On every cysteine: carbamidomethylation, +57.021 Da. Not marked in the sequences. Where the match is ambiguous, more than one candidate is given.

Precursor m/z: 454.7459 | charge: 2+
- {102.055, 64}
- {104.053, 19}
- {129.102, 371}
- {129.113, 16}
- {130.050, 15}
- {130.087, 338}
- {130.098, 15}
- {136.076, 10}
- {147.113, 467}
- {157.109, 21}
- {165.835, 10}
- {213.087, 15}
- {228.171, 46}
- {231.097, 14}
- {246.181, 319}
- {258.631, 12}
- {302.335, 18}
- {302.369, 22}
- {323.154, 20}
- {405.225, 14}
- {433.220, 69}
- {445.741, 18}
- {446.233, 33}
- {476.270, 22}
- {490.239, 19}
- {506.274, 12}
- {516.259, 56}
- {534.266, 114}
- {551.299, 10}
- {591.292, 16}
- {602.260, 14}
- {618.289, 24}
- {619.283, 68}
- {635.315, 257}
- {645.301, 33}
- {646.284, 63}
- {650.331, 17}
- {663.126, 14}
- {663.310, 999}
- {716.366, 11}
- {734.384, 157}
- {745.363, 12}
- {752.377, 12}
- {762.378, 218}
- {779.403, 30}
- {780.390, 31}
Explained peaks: 102.06 = immonium E, 129.10 = y1-18, 129.11 = a1, 130.09 = y1-17, 147.11 = y1, 213.09 = internal-ET-18, 228.17 = y2-18, 231.10 = internal-ET, 246.18 = y2, 258.63 = b4-18^2, 323.15 = b5-18^2, 405.23 = a3, 433.22 = b3, 445.74 = parent-18^2, 446.23 = parent-17^2, 476.27 = y4, 506.27 = a4, 516.26 = b4-18, 534.27 = b4, 635.32 = a5, 645.30 = b5-18, 646.28 = b5-17, 663.31 = b5, 734.38 = a6, 752.38 = y6, 762.38 = b6
Proposed peptides:
* RFETEVK (99%)
Modified residues: none
Elemental formula: C40H65N11O13
Calculated mass: 907.4763 Da
Explained intensity: 90%
Bonds covered: 5 of 6
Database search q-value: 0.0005
From protein: Translocation protein SEC66 (SEC66, P33754)
Organism: Saccharomyces cerevisiae
Observed mass: 907.477 Da
Stretches of unproven order: F2-E3

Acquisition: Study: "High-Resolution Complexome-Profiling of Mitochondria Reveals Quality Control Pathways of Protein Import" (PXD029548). This sample is of Saccharomyces cerevisiae origin. Complexome profiling of yeast mitochondria: digitonin-solubilised mitochondrial protein assemblies were separated by blue native gel electrophoresis, the gel lane was cryo-sliced into 0.3 mm slices and each slice was analysed by quantitative LC-MS to build abundance-mass profiles for the mitochondrial proteome. The profiles were used to find assemblies and quality-control factors at the protein import gate. The sample: material: isolated mitochondria; extract: digitonin-solubilised protein complexes, blue native gel slice; fraction: gel slice 113. Protease: trypsin. The mass spectrometer used for acquisition was Orbitrap Exploris 480.